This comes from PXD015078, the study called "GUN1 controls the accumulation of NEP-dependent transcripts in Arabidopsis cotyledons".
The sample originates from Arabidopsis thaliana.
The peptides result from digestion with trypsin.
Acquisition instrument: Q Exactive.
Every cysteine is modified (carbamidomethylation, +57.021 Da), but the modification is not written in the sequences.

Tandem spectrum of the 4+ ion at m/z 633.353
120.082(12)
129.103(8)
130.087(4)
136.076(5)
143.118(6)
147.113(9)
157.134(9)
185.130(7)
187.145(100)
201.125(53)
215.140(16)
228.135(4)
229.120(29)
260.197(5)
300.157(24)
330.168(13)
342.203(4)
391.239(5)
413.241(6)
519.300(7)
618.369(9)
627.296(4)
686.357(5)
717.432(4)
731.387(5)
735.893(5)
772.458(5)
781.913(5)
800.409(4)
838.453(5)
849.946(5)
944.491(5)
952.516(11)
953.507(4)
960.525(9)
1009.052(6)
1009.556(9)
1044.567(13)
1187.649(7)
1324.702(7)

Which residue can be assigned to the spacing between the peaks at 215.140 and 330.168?
Measured gap 115.028 versus residue mass 115.027: a match to aspartate (D).

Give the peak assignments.
mz,ion
187.145,a2
201.125,internal-LD-CO
229.120,internal-LD
300.157,internal-DIA
215.140,b2
330.168,b3
1044.567,y18(2+)
952.516,y16(2+)
1009.556,y17(2+) 13C
618.369,y5
147.113,y1
157.134,internal-IA-CO
960.525,y8
129.103,y1-H2O
1187.649,y10
185.130,internal-IA
519.300,y4
1324.702,y11
1009.052,y17(2+)
413.241,internal-LDIA
731.387,y12(2+)
391.239,y3
260.197,y2
781.913,y13(2+)
838.453,y14(2+)
717.432,y6
228.135,internal-NI
130.087,y1-NH3
342.203,internal-LDI

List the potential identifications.
TLDIALDLITHHNINEVVQMLK
Est. probability: 99%

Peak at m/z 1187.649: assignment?
The signal at m/z 1187.649 is annotated y10: the last 10 residues (NINEVVQMLK), charge 1+.

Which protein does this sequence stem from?
Coatomer subunit beta-2 (At4g31490, Q9SV20), residues 336 to 357.

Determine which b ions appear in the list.
b2 and b3.